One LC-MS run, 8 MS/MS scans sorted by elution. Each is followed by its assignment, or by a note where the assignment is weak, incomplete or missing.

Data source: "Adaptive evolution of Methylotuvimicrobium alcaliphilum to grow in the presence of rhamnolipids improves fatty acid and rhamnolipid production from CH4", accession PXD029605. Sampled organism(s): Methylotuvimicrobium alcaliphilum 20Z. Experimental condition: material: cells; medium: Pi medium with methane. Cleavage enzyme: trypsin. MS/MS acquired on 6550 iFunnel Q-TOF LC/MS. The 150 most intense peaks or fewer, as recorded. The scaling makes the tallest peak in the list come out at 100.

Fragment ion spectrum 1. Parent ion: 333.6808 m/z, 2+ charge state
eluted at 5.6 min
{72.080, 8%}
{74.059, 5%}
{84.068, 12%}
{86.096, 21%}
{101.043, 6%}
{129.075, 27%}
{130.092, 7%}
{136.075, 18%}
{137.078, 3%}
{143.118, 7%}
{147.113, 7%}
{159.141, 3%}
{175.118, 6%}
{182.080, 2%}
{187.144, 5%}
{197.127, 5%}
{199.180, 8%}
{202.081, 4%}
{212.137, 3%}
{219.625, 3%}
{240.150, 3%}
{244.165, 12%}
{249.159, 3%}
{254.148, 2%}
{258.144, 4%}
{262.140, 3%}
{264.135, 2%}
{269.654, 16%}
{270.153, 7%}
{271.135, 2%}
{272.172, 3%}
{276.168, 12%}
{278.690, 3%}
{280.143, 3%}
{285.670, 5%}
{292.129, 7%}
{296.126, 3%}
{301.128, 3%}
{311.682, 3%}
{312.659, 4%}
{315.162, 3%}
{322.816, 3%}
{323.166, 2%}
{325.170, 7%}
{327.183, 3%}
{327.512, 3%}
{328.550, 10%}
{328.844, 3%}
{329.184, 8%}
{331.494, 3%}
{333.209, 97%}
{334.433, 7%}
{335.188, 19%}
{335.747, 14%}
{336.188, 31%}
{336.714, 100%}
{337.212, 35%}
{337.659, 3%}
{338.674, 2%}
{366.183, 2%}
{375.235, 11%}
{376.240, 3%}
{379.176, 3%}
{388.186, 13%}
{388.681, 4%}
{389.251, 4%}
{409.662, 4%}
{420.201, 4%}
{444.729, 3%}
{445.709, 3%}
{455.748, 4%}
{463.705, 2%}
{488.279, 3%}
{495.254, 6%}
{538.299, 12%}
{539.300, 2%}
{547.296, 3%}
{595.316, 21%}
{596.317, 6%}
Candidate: unidentified

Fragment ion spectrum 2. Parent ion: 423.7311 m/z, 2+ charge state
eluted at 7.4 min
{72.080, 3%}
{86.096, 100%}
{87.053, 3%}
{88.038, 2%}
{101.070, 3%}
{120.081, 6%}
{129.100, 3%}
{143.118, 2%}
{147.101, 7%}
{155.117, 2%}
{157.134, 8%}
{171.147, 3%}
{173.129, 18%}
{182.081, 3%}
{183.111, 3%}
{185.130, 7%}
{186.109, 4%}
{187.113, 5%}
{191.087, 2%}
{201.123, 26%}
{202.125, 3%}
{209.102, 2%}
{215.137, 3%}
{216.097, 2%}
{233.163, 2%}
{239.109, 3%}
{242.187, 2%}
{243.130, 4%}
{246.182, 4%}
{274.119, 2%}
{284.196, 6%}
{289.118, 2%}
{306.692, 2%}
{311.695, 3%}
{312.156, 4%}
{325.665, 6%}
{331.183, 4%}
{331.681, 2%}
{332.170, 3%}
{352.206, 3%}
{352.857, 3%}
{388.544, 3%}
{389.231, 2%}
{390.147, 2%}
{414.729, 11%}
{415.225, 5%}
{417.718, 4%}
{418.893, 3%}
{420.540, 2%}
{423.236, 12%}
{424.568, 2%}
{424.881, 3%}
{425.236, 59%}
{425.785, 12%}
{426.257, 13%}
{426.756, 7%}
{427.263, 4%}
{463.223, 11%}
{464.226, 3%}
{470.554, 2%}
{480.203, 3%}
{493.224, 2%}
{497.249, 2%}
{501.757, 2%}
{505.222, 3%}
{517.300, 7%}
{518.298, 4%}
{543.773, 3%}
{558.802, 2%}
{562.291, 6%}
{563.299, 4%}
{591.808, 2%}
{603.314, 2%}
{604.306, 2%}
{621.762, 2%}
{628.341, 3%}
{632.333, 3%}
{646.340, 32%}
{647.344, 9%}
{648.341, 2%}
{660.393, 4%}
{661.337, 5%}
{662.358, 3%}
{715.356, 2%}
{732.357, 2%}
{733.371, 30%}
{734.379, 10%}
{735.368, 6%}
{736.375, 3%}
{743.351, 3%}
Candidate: LSEGDVVK
P(correct): 60%
Not ruled out: none
Annotated peaks: [(246.182, "y2"), (517.300, "y5"), (646.340, "y6"), (733.371, "y7"), (201.123, "b2"), (715.356, "y7-H2O"), (183.111, "b2-H2O"), (312.156, "b3-H2O"), (173.129, "a2"), (414.729, "parent-H2O++"), (415.225, "parent-NH3++"), (72.080, "Imm-V"), (86.096, "Imm-L/I"), (88.038, "Imm-D"), (202.125, "b2 isotope"), (647.344, "y6 isotope"), (734.379, "y7 isotope")]

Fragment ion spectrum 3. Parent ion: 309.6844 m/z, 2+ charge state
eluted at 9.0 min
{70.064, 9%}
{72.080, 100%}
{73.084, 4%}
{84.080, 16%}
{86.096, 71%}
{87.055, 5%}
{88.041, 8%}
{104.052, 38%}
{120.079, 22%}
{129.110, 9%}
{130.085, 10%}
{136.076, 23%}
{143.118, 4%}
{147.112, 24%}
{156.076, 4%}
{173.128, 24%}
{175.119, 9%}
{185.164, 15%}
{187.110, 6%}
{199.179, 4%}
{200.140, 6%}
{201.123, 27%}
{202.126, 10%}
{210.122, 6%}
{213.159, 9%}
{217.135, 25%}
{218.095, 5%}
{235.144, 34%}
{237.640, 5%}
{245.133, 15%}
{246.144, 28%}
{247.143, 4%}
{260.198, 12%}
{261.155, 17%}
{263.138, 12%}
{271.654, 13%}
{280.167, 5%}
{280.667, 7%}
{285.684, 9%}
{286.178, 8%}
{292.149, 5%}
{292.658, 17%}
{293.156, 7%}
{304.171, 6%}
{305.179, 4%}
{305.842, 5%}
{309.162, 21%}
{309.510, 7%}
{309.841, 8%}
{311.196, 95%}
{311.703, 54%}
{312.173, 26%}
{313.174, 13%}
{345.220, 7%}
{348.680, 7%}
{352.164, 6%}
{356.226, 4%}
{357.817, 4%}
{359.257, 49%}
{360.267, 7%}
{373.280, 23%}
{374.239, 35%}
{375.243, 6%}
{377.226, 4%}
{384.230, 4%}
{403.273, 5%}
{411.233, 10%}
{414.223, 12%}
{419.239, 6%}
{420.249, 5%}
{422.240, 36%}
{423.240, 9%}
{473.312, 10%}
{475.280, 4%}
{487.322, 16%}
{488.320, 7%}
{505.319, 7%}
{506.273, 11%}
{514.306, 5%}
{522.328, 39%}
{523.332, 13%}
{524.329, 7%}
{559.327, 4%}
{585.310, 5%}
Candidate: unassigned

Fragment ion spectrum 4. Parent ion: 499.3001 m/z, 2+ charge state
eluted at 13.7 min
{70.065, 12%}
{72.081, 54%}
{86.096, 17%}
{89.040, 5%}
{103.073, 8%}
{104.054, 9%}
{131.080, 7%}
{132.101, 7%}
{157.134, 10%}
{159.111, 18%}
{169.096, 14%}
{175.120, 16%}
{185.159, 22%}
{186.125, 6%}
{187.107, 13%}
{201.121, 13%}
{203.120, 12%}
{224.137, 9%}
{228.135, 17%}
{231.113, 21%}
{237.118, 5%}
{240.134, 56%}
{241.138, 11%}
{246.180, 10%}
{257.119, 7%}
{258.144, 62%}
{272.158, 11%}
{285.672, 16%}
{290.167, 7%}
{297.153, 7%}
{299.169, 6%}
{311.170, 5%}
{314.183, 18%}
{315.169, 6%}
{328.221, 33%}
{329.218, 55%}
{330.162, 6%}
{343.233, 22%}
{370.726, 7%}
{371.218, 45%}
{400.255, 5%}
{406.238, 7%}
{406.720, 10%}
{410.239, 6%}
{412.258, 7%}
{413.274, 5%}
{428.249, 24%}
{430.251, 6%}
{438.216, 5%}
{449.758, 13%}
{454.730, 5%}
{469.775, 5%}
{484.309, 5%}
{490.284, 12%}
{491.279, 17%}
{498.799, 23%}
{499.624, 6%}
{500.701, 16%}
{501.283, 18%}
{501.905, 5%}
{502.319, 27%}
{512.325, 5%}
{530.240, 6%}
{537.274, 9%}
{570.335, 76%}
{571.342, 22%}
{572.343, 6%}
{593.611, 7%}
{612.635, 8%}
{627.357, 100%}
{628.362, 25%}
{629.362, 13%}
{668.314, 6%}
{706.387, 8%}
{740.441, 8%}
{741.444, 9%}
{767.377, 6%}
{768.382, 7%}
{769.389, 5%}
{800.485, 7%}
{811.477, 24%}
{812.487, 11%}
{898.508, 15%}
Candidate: no peptide assigned

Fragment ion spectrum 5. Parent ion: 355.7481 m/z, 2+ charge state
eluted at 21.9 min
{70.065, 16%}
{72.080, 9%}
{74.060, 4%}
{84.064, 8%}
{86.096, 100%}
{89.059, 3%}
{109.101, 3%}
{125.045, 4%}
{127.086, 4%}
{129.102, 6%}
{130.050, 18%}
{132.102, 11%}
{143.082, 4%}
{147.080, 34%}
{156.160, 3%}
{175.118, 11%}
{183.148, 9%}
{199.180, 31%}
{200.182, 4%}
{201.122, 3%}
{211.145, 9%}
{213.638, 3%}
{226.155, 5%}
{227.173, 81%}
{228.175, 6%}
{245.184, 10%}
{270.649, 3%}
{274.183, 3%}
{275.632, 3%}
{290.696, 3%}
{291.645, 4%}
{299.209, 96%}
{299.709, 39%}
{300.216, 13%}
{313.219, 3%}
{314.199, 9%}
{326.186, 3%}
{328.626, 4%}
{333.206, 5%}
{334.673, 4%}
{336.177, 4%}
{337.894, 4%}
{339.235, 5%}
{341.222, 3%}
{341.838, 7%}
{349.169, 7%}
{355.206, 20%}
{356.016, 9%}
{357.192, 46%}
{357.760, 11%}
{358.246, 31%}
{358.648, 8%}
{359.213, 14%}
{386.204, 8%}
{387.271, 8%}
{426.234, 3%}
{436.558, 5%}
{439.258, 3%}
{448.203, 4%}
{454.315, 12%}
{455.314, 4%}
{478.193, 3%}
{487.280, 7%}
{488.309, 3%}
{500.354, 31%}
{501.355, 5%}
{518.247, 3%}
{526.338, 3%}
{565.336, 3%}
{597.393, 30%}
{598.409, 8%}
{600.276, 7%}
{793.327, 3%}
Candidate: unidentified

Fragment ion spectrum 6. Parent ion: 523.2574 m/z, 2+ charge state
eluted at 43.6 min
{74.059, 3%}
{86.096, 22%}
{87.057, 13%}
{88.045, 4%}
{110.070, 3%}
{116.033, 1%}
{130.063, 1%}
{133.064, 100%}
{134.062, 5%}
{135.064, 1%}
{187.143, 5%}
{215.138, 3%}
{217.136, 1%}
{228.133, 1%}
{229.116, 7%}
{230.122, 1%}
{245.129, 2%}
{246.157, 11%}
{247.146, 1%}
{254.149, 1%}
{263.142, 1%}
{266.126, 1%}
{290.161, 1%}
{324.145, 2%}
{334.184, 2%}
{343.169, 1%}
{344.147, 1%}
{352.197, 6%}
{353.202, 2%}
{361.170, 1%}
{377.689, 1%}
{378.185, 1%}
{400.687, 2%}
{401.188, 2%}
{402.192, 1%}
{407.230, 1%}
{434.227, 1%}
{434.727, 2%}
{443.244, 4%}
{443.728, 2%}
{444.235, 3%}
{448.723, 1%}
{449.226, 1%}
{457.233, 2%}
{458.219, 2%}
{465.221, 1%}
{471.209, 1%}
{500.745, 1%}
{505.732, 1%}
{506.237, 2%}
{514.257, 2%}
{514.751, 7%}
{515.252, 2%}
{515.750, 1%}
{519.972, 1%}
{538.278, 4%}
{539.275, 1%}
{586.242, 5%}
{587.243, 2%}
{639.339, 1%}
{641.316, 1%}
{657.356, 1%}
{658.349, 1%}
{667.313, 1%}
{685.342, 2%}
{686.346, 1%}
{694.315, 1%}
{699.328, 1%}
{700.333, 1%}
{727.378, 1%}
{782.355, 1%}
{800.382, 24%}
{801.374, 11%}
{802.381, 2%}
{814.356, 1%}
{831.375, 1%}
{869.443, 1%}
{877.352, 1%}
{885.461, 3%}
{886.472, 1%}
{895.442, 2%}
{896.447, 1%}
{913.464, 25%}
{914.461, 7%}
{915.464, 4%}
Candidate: no reliable match

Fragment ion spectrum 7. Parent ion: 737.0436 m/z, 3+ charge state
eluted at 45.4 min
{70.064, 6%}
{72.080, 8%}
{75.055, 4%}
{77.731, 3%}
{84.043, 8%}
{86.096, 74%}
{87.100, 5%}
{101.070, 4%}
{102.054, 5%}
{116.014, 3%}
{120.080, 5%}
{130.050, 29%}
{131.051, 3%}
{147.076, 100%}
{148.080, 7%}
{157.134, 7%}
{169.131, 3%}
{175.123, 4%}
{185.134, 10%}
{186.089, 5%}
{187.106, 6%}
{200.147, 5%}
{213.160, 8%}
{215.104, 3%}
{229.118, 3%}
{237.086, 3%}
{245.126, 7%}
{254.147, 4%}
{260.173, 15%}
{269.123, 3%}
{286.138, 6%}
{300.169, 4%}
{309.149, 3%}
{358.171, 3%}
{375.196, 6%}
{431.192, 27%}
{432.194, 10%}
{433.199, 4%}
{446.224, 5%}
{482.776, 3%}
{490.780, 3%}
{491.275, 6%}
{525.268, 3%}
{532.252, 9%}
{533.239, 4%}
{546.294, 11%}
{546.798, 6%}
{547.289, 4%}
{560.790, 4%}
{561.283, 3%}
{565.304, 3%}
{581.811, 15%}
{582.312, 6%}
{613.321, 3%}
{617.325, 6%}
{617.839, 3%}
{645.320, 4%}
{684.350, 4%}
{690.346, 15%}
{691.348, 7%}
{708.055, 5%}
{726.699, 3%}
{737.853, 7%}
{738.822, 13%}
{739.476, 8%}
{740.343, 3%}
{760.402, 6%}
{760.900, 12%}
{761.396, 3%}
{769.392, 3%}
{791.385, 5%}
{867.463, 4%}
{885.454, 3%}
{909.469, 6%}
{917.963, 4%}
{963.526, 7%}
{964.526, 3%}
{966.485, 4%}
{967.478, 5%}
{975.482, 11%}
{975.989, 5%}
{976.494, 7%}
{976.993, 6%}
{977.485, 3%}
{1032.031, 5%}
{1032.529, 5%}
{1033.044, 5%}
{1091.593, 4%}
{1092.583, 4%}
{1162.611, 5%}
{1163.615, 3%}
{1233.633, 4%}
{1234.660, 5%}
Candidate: TTTGDGIVAALQVMAEMKTSGK
P(correct): 35%
Not ruled out: NRNNGIAVRGSSVSFGEFGLK, probability 10%
Different peptides fit this precursor.
Annotated peaks for the leading candidate: [(867.463, "y17++"), (909.469, "b18++"), (1032.031, "b21++"), (187.106, "y2-NH3"), (286.138, "b3-H2O"), (72.080, "Imm-V"), (86.096, "Imm-L/I"), (101.070, "Imm-Q"), (102.054, "Imm-E"), (87.100, "Imm-L/I isotope"), (1032.529, "b21++ isotope")]

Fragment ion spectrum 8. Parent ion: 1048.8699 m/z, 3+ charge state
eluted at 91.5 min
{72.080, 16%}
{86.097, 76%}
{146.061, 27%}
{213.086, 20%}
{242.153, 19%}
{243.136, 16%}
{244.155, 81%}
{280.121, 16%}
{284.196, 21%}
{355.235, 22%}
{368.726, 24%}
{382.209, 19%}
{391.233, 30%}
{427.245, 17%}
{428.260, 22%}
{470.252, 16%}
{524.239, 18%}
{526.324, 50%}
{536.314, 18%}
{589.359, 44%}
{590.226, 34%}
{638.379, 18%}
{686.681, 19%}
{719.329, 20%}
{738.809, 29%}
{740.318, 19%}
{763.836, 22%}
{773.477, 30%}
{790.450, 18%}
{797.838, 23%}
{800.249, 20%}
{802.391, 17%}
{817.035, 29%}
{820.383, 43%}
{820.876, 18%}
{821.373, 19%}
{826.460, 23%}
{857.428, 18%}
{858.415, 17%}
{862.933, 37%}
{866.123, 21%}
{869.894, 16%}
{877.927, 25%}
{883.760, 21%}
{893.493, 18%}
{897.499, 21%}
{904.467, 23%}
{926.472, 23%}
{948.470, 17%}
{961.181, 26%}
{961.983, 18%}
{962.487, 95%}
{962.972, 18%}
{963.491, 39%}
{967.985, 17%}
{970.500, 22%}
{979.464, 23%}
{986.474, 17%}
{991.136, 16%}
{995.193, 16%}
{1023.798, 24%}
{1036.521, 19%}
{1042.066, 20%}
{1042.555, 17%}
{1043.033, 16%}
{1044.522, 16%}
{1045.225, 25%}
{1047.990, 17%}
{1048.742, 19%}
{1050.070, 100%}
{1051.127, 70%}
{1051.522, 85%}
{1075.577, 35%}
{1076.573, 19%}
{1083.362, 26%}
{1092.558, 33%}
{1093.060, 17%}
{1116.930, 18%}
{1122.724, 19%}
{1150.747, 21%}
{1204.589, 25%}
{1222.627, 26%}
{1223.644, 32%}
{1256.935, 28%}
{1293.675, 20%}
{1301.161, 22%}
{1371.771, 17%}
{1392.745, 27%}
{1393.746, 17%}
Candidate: not identified